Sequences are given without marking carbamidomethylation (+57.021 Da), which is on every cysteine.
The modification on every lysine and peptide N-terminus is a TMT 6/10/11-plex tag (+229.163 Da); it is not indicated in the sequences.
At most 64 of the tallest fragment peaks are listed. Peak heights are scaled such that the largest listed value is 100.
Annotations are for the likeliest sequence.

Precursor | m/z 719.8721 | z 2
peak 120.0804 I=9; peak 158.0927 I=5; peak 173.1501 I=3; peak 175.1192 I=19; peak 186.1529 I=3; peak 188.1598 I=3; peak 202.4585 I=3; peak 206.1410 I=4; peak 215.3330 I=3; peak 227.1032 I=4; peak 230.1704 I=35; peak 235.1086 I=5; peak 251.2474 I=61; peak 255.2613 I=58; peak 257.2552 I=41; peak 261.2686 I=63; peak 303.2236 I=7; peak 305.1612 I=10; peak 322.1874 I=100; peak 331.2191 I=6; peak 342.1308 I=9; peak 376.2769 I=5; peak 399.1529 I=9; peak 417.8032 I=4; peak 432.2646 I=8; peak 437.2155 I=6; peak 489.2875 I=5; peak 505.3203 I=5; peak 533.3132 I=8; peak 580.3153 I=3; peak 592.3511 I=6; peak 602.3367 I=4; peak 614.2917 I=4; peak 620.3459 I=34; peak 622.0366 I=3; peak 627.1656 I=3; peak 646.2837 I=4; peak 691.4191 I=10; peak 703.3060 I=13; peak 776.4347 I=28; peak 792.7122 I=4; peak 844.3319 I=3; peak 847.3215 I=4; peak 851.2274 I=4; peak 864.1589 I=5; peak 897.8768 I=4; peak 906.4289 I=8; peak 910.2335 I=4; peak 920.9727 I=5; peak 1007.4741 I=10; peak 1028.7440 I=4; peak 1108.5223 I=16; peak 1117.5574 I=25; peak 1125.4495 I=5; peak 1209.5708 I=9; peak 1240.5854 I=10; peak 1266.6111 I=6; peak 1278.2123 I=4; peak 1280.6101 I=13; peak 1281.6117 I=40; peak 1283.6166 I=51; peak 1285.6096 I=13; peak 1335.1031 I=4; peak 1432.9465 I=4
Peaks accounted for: 120.08 immonium F, 158.09 y1-NH3, 175.12 y1, 230.17 whole tag, 303.22 a1, 305.16 y2-NH3, 322.19 y2, 331.22 b1, 342.13 int(PED), 399.15 int(GPED), 432.26 b2, 437.22 y3, 505.32 a3, 533.31 b3, 592.35 a4, 602.34 b4-H2O, 620.35 b4, 646.28 y5-NH3, 703.31 y6-NH3, 776.43 b6, 906.43 y8, 1007.47 y9, 1108.52 y10, 1117.56 b9
Proposed peptide: TTTSVGPEDFR
Reliability: secure
Modifications: only the fixed ones | Elemental formula: C59[13C]4H100N15[15N]O22 | Calculated monoisotopic mass: 1437.7303 Da | Precursor mass error: -0.4 ppm | Intensity explained: 44% | Bonds covered: 8 of 10 | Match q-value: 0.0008 | Order not shown by the fragments: V5-G6, P7-E8

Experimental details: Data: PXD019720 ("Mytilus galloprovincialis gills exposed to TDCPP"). The biological material was derived from Mytilus galloprovincialis. Sample conditions: run type: fraction series; material: gills; mixed conditions: control, solvent control (acetone) and TDCPP 10 µg/L at 7 and 28 days; extract: high pH reversed-phase peptide fraction; fraction: fraction 3. Proteolysis: trypsin. Note that the instrument was LTQ Orbitrap Elite.